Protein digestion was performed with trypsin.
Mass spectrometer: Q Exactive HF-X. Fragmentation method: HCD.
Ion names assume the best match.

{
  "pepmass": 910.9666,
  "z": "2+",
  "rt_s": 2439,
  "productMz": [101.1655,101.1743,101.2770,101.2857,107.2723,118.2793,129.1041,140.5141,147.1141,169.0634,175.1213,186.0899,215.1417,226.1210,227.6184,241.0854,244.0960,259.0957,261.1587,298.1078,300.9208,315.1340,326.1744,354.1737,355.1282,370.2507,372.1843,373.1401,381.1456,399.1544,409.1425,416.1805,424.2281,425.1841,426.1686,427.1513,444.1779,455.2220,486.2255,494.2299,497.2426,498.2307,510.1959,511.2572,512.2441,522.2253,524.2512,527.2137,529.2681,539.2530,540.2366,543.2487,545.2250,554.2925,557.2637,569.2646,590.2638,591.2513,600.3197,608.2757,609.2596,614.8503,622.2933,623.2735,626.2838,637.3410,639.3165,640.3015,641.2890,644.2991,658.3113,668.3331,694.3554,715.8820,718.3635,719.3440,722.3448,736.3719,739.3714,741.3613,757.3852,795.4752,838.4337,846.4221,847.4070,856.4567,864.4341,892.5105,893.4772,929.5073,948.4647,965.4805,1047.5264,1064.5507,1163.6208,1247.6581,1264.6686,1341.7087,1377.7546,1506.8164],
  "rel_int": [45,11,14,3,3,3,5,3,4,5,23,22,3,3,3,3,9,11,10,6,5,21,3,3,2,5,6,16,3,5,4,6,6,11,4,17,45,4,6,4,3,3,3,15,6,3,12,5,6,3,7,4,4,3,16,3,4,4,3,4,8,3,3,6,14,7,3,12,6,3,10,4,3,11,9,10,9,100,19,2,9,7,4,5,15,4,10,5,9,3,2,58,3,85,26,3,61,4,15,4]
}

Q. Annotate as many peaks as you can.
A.
- y1+ +K, 147.1141
- y2+ +N, 261.1587
- y3+ +Y, 424.2281
- y4+ +S, 511.2572
- y5+ +Q, 639.3165
- y6+ +P, 736.3719
- y7+ +Q, 864.4341
- y8+ +T, 965.4805
- y9+ +V, 1064.5507
- y10+ +V, 1163.6208
- y11+ +T, 1264.6686
- y12+ +I, 1377.7546
- b2+ +AN, 186.0899
- b3+ +E, 315.1340
- b4+ +E, 444.1779
- b5+ +I, 557.2637
- b6+ +T, 658.3113
- b7+ +V, 757.3852
- b8+ +V, 856.4567
- y1-H2O+, 129.1041
- y4-NH3+, 494.2299
- y5-NH3+, 622.2933
- y6-H2O+, 718.3635
- y6-NH3+, 719.3440
- y7-H2O+, 846.4221
- y7-NH3+, 847.4070
- y9-NH3+, 1047.5264
- b2-NH3+, 169.0634
- b3-NH3+, 298.1078
- b4-H2O+, 426.1686
- b4-NH3+, 427.1513
- b5-H2O+, 539.2530
- b5-NH3+, 540.2366
- b6-H2O+, 640.3015
- b6-NH3+, 641.2890
- b7-H2O+, 739.3714
- b8-H2O+, 838.4337
- a4+, 416.1805
- a5+, 529.2681
- internal IT, 215.1417
- internal QP, 226.1210
- internal EE-H2O, 241.0854
- internal NE, 244.0960
- internal EE, 259.0957
- internal NEE-H2O, 355.1282
- internal EEI, 372.1843
- internal NEE, 373.1401
- internal NEEI, 486.2255
- internal PQSYN, 590.2638

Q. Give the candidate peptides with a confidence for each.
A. {"ANEEITVVTQPQSYNK": "firm"}